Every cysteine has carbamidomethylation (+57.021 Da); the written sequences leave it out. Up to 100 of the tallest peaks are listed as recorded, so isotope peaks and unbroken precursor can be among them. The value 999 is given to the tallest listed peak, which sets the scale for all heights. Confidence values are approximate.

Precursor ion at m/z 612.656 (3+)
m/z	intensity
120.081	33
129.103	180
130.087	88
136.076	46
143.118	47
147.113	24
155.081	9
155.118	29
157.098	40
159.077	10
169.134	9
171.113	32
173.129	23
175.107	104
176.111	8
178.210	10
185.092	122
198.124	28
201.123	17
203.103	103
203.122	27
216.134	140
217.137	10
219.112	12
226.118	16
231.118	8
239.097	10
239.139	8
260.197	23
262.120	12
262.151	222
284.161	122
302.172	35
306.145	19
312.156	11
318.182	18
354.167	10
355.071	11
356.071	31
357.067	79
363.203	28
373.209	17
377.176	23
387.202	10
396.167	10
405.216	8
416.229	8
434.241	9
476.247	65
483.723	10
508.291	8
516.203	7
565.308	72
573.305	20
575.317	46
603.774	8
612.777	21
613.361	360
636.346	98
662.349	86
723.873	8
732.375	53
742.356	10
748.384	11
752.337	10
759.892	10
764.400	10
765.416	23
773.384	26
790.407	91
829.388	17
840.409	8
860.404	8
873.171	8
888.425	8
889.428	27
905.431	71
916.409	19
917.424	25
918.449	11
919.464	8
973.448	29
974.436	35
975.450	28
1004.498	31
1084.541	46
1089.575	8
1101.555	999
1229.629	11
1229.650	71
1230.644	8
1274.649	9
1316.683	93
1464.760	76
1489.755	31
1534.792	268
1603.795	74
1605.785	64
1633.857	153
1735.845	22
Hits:
1. TTVAFSKPVDQSVVDSR, probability 0.99
PTMs: none | Calculated monoisotopic mass: 1834.9425 Da | Explained intensity: 62% | Backbone bonds with an ion: 14 of 16 | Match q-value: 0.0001 | Protein: Geranylgeranyl transferase type-2 subunit alpha (LOC113493518, A0A7E5VGD0) | Observed mass: 1834.946 Da | Stretches of unproven order: S16-R17
Interpreted peaks:
120.081 imm. F
143.118 internal VA-28
171.113 internal VA
173.129 internal TV-28
175.107 a2
176.111 a2 isotope
185.092 b2-18
198.124 internal SK-18
201.123 internal TV
203.103 b2
216.134 internal SK
217.137 internal SK isotope
219.112 internal AF
262.151 y2
284.161 b3-18
302.172 b3
306.145 internal AFS
312.156 internal PVD
318.182 internal VAF
363.203 internal FSK
373.209 b4
377.176 y3
405.216 internal VAFS
434.241 internal AFSK
476.247 y4
575.317 y5
662.349 y6
723.873 y13-17^2
732.375 y13^2
773.384 y7-17
790.407 y7
905.431 y8
1004.498 y9
1101.555 y10
1229.650 y11
1230.644 y11 isotope
1316.683 y12
1534.792 y14
1633.857 y15

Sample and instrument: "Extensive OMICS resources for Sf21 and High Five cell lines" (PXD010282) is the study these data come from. Species listed for the study: Spodoptera frugiperda and Trichoplusia ni. Experimental condition: strain: High Five; material: cells; extract: tryptic peptides, high pH reversed-phase prefractionated; method: MaxQuant Andromeda peak list, HCD FTMS. Protein digestion was performed with trypsin. Fragment peaks have been charge-reduced to 1+ wherever their charge could be determined.